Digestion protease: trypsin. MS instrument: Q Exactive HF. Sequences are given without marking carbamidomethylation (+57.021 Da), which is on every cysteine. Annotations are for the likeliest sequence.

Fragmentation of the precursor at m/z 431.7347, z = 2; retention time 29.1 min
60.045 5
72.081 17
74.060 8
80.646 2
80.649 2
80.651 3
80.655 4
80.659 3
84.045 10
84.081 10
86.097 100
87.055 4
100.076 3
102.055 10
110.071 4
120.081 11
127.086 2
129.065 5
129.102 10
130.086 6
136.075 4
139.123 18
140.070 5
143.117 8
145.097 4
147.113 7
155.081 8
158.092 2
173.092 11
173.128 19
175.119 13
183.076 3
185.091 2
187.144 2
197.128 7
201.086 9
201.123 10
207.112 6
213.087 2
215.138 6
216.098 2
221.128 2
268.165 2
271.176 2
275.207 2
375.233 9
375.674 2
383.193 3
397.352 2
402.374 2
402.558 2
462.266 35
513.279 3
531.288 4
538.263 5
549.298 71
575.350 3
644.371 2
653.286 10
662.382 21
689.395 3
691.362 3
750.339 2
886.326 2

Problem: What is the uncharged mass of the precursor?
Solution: 861.455 Da; that is (m/z − 1.00728) times 2.

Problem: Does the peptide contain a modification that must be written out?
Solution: None.

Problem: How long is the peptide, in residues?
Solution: 8 amino acid residues.

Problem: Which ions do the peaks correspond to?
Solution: S immonium (60.045), E-H2O immonium (84.045), L/I immonium (86.097), a1 (102.055), y1-NH3 (158.092), a2 (173.092), int LS-CO (173.128), y1 (175.119), b2-H2O (183.076), b2 (201.086), int LS (201.123), y2-NH3 (271.176), y3 (375.233), b4-H2O (383.193), y4 (462.266), y5-H2O (531.288), y5 (549.298), y6-H2O (644.371), y6 (662.382)

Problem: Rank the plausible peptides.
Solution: {"EALSSSLR": "99%"}

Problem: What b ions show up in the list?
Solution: b2.

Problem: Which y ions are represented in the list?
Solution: y1, y3, y4, y5 and y6.

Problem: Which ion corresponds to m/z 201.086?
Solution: m/z 201.086, ion b2, the first 2 residues (EA), charge 1+.